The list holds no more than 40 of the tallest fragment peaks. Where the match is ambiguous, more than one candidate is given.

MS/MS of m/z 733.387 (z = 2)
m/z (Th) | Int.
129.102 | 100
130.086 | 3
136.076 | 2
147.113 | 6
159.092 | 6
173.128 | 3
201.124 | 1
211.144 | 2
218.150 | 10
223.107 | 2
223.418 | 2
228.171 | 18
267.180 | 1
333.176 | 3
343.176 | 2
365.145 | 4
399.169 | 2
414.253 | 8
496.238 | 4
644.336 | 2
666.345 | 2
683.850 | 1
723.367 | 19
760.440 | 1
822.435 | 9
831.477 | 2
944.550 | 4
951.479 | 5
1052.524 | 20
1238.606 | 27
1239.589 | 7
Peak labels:
- 129.10: y1-18
- 1238.61: y11
- 1052.52: y10
- 723.37: y7
- 228.17: b2
- 218.15: y2
- 822.44: y8
- 414.25: b3
- 147.11: y1
- 159.09: imm W
- 951.48: y9
- 496.24: y4
- 333.18: y3
- 130.09: y1-17
- 211.14: b2-17
- 666.35: y6
- 136.08: imm Y
- 644.34: b5
- 201.12: y2-17
- 683.85: y12(2+)
Suggested sequence: VKWTEVGGLYDAK
Assignment confidence: very strong, 99%
PTMs: none | Molecular formula: C68H104N16O20 | Protein: AAA family ATPase, CDC48 subfamily (cdc48-1, A0A060HGR4) | Position in protein: 457-469 | Precursor neutral mass: 1464.759 Da

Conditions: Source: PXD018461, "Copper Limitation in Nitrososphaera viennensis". The material is from Nitrososphaera viennensis EN76. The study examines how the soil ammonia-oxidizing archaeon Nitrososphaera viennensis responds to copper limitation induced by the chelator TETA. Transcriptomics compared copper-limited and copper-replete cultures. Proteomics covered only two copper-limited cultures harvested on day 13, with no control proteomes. Digestion protease: trypsin. For these measurements the instrument was Q Exactive Plus. Processing: isotope clusters collapsed and converted to charge 1; other peaks left as measured.